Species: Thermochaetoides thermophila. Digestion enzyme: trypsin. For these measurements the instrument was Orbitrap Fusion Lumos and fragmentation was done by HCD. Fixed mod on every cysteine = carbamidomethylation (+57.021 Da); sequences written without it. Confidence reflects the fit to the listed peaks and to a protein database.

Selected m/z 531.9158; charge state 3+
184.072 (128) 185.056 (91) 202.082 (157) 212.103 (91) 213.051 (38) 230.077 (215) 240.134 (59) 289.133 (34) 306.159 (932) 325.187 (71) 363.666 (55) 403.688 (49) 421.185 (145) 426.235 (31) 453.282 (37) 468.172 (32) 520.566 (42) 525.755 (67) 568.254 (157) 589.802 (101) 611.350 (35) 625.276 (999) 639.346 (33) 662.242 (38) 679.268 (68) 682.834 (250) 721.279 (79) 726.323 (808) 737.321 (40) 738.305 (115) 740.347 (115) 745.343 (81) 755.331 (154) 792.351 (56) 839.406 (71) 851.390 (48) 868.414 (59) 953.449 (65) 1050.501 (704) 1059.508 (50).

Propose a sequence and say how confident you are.
NN[Deamidated]GEKPNITGFDMR
Conf.: 98%
Close rivals: -

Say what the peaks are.
y5 625.276, y2 306.159, y6 726.323, y9 1050.501, y12^2 682.834, b2 230.077, y4 568.254, a2 202.082, b7 755.331, y3 421.185, y13^2 740.347, b7-NH3 738.305, y10^2 589.802, PN internal 212.103, PNI internal 325.187, y7 839.406, y9^2 525.755, y8 953.449, b8 868.414, y6^2 363.666, b8-NH3 851.390, b7-H2O 737.321, b2-NH3 213.051, KPNI internal 453.282, y2-NH3 289.133, PNIT internal 426.235

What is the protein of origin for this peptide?
Uncharacterized protein (CTHT_0025810, G0S681, Chaetomium thermophilum), residues 9 to 22.

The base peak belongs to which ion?
m/z 625.276 is labelled y5, which refers to the last 5 residues (GFDMR), charge 1+.

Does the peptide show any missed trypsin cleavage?
Missed sites: 0.

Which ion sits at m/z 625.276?
m/z 625.276 is labelled y5, which refers to the last 5 residues (GFDMR), charge 1+.